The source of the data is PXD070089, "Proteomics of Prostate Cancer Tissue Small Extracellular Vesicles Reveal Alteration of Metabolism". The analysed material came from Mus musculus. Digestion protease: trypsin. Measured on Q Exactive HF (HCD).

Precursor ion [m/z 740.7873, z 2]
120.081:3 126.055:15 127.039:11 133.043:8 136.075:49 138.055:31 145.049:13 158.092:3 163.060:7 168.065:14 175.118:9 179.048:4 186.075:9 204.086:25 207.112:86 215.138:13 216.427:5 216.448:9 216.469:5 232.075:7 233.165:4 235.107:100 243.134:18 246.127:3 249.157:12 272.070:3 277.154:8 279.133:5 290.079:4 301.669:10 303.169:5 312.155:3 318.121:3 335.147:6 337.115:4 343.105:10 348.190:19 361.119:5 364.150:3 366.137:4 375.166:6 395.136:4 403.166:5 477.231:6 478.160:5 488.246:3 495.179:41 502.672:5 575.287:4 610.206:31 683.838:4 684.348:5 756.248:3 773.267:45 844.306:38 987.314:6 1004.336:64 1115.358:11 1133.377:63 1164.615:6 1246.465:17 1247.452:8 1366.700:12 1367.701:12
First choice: AYIEC[+57.0215]AYDC[+57.0215]C[+57.0215]R
Probability correct: 99%
Competing matches: none found
Modifications: carbamidomethylation on C5, carbamidomethylation on C9 and carbamidomethylation on C10
Molecular formula: C60H89N17O21S3
Theoretical neutral mass: 1479.5581 Da
Precursor error: +1.3 ppm
Matched intensity: 73%
Protein: Mucin-2 (Fcgbpl1, E9PVG8)
Species: Mus musculus
Peptide ends: one end was not made by the enzyme
Order not fixed by the main ion series: A1-Y2
Assigned peaks:
| m/z | ion |
|---|---|
| 175.118 | y1 |
| 335.147 | y2 |
| 495.179 | y3 |
| 610.206 | y4 |
| 773.267 | y5 |
| 844.306 | y6 |
| 1004.336 | y7 |
| 502.672 | y7++ |
| 1133.377 | y8 |
| 1246.465 | y9 |
| 235.107 | b2 |
| 348.190 | b3 |
| 477.231 | b4 |
| 158.092 | y1-NH3 |
| 318.121 | y2-NH3 |
| 756.248 | y5-NH3 |
| 987.314 | y7-NH3 |
| 1115.358 | y8-H2O |
| 207.112 | a2 |
| 215.138 | internal IE-CO |
| 232.075 | internal C[+57.0215]A |
| 243.134 | internal IE |
| 249.157 | internal YI-CO |
| 272.070 | internal EC[+57.0215]-H2O |
| 277.154 | internal YI |
| 290.079 | internal EC[+57.0215] |
| 343.105 | internal EC[+57.0215]A-H2O |
| 361.119 | internal EC[+57.0215]A |
| 395.136 | internal C[+57.0215]AY |
| 403.166 | internal IEC[+57.0215] |
| 133.043 | C(cam) immonium |
| 136.075 | Y immonium |